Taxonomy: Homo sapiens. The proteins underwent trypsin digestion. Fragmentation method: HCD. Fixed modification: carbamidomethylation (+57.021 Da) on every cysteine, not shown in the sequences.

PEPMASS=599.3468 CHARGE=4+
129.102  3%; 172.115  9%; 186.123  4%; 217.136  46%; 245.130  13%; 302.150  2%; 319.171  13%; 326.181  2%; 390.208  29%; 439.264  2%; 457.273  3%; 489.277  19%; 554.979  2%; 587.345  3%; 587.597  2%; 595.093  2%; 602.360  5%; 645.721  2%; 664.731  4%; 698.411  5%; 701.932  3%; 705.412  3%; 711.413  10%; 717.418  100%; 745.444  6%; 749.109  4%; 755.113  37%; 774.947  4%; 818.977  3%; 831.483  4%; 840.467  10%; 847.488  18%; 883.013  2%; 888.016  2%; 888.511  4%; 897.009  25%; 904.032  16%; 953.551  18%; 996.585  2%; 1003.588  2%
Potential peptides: {"MLGTGKLGFSFVRITALLVAGSR": "99%"}
From protein: C-Jun-amino-terminal kinase-interacting protein 3 (MAPK8IP3, Q9UPT6)
Species: Homo sapiens
Interpreted peaks: 319.171 y3, 390.208 y4, 489.277 y5, 602.360 y6, 701.932 y13++, 745.444 y14++, 818.977 y15++, 847.488 y16++, 904.032 y17++, 645.721 y18+++, 996.585 y19++, 664.731 y19+++, 698.411 y20+++, 717.418 y21+++, 755.113 y22+++, 245.130 b2, 302.150 b3, 840.467 b16++, 897.009 b17++, 953.551 b18++, 217.136 a2, 595.093 prec-NH3++++, 186.123 GK internal